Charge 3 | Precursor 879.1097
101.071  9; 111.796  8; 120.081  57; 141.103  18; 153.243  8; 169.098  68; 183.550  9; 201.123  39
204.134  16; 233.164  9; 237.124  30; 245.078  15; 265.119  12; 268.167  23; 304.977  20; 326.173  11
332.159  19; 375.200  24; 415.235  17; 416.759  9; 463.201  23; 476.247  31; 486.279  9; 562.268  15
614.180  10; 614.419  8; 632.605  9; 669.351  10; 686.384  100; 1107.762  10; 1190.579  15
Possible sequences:
* DLPAYMVPAVFIQM(ox)DELPLTGNGK: good
PTMs: oxidation on M14
Mass error: -0.0 ppm
Share of listed intensity explained: 77%
Source protein: Surfactin synthase subunit 1 (srfAA, P27206)
Organism: Bacillus subtilis
Observed mass: 2634.307 Da
Identified fragments:
101.07	imm. Q
120.08	imm. F
141.10	internal PA-CO
169.10	internal PA
201.12	a2
204.13	y2
245.08	internal DE
268.17	internal VPA
326.17	b3
332.16	internal PAY
375.20	y4
415.24	internal PAVF
463.20	internal PAYM
476.25	y5
562.27	internal PAYMV
669.35	y7-NH3
686.38	y7
1190.58	y11

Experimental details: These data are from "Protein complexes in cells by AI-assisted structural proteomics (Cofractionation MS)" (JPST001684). The sample was prepared from Bacillus subtilis subsp. subtilis str. 168. Proteolysis was carried out with trypsin. Instrument | Q Exactive.